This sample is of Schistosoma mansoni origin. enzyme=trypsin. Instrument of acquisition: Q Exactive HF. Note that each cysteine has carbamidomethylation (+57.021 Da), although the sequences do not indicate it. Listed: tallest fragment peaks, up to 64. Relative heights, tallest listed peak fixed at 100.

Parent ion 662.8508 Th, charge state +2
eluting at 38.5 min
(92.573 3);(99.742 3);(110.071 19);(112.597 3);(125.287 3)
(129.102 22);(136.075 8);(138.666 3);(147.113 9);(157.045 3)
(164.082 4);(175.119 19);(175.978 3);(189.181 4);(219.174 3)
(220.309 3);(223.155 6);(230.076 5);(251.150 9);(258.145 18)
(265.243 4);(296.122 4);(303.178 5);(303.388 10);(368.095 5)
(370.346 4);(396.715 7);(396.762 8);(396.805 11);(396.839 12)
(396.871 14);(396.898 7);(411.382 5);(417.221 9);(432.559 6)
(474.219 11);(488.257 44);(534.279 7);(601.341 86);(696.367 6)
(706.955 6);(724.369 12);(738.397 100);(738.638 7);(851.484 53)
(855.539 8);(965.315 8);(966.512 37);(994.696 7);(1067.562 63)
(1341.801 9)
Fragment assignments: 738.397: y6, 601.341: y5, 1067.562: y9, 851.484: y7, 488.257: y4, 966.512: y8, 110.071: imm H, 175.119: y1, 258.145: b3, 724.369: b7, 474.219: b5, 251.150: int. LH, 417.221: y3, 534.279: y9(2+), 696.367: a7, 223.155: int. LH-CO, 303.178: y2
Matches:
1. SGITDLHLANQR | 99%
Modified residues: none | Elemental formula: C55H93N19O19 | Monoisotopic mass: 1323.6895 Da | Protein match: Putative tropomodulin (G4VJX4) | Location: 288-299 | Residues whose order the peaks leave open: S1-I3